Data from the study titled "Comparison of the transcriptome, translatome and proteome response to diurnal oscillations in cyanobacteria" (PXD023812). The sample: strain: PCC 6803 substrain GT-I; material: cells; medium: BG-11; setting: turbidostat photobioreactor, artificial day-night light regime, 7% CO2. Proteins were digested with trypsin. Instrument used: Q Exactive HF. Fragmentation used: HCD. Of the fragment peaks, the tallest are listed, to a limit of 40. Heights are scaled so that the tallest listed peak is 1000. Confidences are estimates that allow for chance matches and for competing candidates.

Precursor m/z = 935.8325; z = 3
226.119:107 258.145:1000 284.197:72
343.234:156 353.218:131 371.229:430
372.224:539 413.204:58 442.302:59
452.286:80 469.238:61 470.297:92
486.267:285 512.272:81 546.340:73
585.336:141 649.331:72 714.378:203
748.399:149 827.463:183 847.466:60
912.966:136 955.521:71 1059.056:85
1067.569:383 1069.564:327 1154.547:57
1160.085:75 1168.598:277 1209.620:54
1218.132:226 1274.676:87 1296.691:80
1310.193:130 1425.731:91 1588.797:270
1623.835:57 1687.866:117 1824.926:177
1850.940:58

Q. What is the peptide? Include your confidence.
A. SVALVSDPLVHVYENINQLEVNPQK
Probability: 99%
Alternatives: none in contention

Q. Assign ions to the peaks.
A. y3 (372.224), y4 (486.267), y5 (585.336), y6 (714.378), y7 (827.463), y8 (955.521), y9 (1069.564), y11 (1296.691), y12 (1425.731), y13 (1588.797), y14 (1687.866), y15 (1824.926), y15++ (912.966), y18++ (1067.569), y20++ (1168.598), y21++ (1218.132), y22++ (1274.676), y23++ (1310.193), b3 (258.145), b4 (371.229), b5 (470.297), b15 (1623.835), y4-NH3 (469.238), y18-NH3++ (1059.056), y20-NH3++ (1160.085), y21-NH3++ (1209.620), b4-H2O (353.218), b5-H2O (452.286), a4 (343.234), a5 (442.302), int PQ (226.119), int VAL (284.197), int SDPL (413.204), int PLVHV (546.340)

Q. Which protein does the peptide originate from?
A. General secretion pathway protein E (gspE, Q55799), residues 411 to 435.